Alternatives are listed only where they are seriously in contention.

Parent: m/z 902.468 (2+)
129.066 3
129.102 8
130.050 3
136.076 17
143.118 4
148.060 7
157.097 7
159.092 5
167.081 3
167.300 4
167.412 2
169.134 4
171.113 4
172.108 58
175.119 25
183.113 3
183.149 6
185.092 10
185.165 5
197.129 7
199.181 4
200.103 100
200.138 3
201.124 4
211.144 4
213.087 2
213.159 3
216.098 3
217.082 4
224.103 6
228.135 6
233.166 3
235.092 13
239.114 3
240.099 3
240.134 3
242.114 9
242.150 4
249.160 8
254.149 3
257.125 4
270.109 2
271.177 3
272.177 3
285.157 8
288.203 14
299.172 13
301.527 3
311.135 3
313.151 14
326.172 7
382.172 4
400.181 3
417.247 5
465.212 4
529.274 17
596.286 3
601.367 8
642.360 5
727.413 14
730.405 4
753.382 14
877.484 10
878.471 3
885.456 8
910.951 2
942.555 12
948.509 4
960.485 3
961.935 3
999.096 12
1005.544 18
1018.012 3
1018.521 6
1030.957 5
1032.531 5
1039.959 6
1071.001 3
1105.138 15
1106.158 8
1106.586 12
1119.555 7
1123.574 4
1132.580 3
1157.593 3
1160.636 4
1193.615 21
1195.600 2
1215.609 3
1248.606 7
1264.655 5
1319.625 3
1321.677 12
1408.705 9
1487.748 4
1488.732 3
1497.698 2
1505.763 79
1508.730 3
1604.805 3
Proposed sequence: [Carbamidomethyl]-AAVPSGASTGAFEALELR
Confidence: leaning
Next best: [Carbamidomethyl]-AAVPSGASTGAFEAIELR [doubtful]
I/L variants: identical fragment masses.
Explained peaks for the leading candidate: b1 at 129.066, AV-CO internal at 143.118, PS-CO internal at 157.097, PS-H2O internal at 167.081, VP-CO internal at 169.134, AV internal at 171.113, a2 at 172.108, y1 at 175.119, PS internal at 185.092, VP internal at 197.129, b2 at 200.103, SGA internal at 216.098, PSG-H2O internal at 224.103, PSG internal at 242.114, a3 at 271.177, y2 at 288.203, b3 at 299.172, PSGA internal at 313.151, PSGAS internal at 400.181, y3 at 417.247, y5 at 601.367, y6 at 730.405, y15(2+) at 753.382, y7 at 877.484, y8 at 948.509, y9 at 1005.544, y10 at 1106.586, y11 at 1193.615, y12 at 1264.655, y13 at 1321.677, y14 at 1408.705, y15-H2O at 1487.748, y15-NH3 at 1488.732, y15 at 1505.763

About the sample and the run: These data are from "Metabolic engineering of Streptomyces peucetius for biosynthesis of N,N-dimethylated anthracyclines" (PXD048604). The sample is from Streptomyces peucetius subsp. caesius. Proteolytic enzyme: trypsin. The instrument in this experiment was Q Exactive HF; ions were fragmented by HCD.